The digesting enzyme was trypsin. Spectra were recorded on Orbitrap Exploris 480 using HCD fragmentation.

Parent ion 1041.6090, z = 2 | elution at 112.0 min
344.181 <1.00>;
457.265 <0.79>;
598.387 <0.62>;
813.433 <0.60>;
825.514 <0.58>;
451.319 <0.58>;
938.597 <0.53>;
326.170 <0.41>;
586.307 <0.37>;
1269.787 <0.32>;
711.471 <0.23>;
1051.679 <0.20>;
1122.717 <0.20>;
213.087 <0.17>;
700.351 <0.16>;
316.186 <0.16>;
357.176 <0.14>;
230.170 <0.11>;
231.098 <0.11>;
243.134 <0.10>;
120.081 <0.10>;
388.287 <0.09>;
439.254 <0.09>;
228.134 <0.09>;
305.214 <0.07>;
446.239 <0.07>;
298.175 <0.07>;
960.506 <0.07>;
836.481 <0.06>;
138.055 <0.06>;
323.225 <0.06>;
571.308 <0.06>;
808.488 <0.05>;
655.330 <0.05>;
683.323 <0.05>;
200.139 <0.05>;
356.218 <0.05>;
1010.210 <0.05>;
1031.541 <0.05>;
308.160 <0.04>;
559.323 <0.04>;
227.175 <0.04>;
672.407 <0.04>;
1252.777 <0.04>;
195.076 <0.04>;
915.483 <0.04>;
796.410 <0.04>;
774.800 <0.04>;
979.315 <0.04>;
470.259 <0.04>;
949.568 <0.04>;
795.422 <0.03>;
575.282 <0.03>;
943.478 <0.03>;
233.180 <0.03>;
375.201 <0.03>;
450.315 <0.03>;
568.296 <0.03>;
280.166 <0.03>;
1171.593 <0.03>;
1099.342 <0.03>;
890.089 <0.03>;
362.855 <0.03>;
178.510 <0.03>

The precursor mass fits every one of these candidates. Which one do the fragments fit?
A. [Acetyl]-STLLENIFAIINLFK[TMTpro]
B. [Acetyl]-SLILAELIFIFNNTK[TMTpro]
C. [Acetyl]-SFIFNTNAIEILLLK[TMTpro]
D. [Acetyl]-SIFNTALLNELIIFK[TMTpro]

Answer: A

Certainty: 99%
Peak annotations: 451.32 [y1] | 598.39 [y2] | 711.47 [y3] | 825.51 [y4] | 938.60 [y5] | 1051.68 [y6] | 1122.72 [y7] | 1269.79 [y8] | 231.10 [b2] | 344.18 [b3] | 457.27 [b4] | 586.31 [b5] | 700.35 [b6] | 813.43 [b7] | 960.51 [b8] | 1031.54 [b9] | 808.49 [y4-NH3] | 213.09 [b2-H2O] | 326.17 [b3-H2O] | 439.25 [b4-H2O] | 568.30 [b5-H2O] | 683.32 [b6-NH3] | 795.42 [b7-H2O] | 796.41 [b7-NH3] | 943.48 [b8-NH3] | 316.19 [a3] | 200.14 [NI-CO internal] | 227.18 [LL internal] | 228.13 [NI internal] | 243.13 [LE internal] | 356.22 [LLE internal] | 357.18 [LEN internal] | 375.20 [NIF internal] | 446.24 [NIFA internal] | 470.26 [LLEN internal] | 120.08 [immonium F] | 305.21 [whole tag]